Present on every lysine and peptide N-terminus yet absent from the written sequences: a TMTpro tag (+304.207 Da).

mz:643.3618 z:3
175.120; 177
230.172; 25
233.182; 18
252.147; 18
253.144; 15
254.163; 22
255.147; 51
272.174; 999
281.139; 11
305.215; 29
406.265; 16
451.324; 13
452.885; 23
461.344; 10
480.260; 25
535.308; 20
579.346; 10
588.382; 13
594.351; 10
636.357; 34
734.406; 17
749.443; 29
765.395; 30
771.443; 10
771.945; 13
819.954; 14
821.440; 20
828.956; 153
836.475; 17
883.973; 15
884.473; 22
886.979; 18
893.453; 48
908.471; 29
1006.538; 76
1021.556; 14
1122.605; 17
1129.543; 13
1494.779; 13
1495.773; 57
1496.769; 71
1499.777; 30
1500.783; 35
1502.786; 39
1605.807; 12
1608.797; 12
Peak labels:
  175.120 y1
  272.174 y2
  406.265 b1
  535.308 b2
  636.357 b3
  749.443 b4
  836.475 b5
  771.443 b9++
  828.956 b10++
  254.163 y2-H2O
  255.147 y2-NH3
  819.954 b10-H2O++
  734.406 internal GKED
  305.215 whole tag
  771.945 b9++ M+1
Matches:
#1 TETLSSGKEDPR (confidence 99%)
PTMs: only the fixed ones; Formula: C69[13C]14H140N18[15N]4O29; Calculated monoisotopic mass: 1927.0508 Da; Matched intensity: 68%; Backbone bonds with an ion: 8 of 11; Protein match: G protein-regulated inducer of neurite outgrowth 1 (Gprin1, Q3UNH4); Residues: 389-400; Taxon: Mus musculus

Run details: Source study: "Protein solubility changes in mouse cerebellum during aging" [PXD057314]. In terms of species, the sample is from Mus musculus. Sample details: run type: fraction series; material: cerebellum; fraction: 64. enzyme=trypsin. Fragment spectra were generated by HCD and measured on Orbitrap Exploris 480.